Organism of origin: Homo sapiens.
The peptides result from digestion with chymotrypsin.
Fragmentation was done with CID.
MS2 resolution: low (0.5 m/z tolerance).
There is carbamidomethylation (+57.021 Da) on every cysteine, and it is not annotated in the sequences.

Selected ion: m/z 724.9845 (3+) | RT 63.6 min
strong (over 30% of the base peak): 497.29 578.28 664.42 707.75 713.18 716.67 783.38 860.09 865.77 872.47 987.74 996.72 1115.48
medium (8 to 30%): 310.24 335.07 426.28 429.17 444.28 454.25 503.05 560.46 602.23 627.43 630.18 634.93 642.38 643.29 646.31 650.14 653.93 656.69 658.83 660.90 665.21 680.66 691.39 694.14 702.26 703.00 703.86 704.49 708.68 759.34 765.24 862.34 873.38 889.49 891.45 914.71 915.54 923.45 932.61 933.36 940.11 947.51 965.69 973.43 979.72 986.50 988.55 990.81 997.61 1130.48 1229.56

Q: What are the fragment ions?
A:
- 310.24: y2 +KY
- 454.25: y4 +GS
- 783.38: y7 +SNQ
- 643.29: y11^2+
- 707.75: y12^2+ +E
- 865.77: y15^2+ +SDN
- 965.69: y17^2+ +TV
- 444.28: b4
- 646.31: b6 +SD
- 889.49: b8 +NE
- 1130.48: b10 +LQ
- 630.18: b11^2+ +E
- 932.61: b17^2+
- 996.72: b18^2+ +K
- 426.28: b4-18
- 872.47: b8-17
- 987.74: b18-18^2+
- 873.38: b8-17 isotope

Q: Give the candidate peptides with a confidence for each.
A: DQTVSDNELQEMSNQGSKY
Estimated confidence: 99%

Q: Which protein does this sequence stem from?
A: Clusterin (CLU, P10909), residues 23 to 41.

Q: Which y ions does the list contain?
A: y2, y4, y7, y11, y12, y15 and y17.

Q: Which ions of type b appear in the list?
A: b4, b6, b8, b10, b11, b17 and b18.